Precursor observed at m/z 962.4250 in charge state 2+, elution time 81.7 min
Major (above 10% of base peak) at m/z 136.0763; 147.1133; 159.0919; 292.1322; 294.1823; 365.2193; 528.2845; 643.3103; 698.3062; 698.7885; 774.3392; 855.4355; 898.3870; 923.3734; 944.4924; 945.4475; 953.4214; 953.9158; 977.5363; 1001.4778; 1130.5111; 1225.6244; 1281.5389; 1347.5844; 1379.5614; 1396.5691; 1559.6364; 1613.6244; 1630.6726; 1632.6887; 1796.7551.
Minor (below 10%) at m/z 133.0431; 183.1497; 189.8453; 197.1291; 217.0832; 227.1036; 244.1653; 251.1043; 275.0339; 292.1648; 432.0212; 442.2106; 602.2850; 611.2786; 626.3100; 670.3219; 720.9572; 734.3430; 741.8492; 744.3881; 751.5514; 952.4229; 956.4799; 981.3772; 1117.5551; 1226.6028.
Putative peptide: KYGNNGC(+57.02)EGGLMDYAFK
Estimated confidence: confident, 99%
Modified residues: carbamidomethylation on C7
Calculated mass: 1922.8291 Da
Bonds covered: 10 of 16
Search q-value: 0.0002
Organism: Nematostella vectensis
Observed mass: 1922.835 Da
Ions assigned:
immonium C(cam): 133.04
immonium Y: 136.08
y1: 147.11
b2: 292.16
y2: 294.18
y3: 365.22
y4: 528.28
y5: 643.31
b13++: 698.79
y16++: 898.39
b8: 923.37
prec-H2O++: 953.42
prec-NH3++: 953.92
y9: 1001.48
y10: 1130.51
b12: 1281.54
y12: 1347.58
b13: 1396.57
b14: 1559.64
b15-NH3: 1613.62
b15: 1630.67
y15: 1632.69

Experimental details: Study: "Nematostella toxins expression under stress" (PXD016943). Biological source: Nematostella vectensis. Digestion: trypsin. Instrument = Q Exactive; fragmentation = HCD.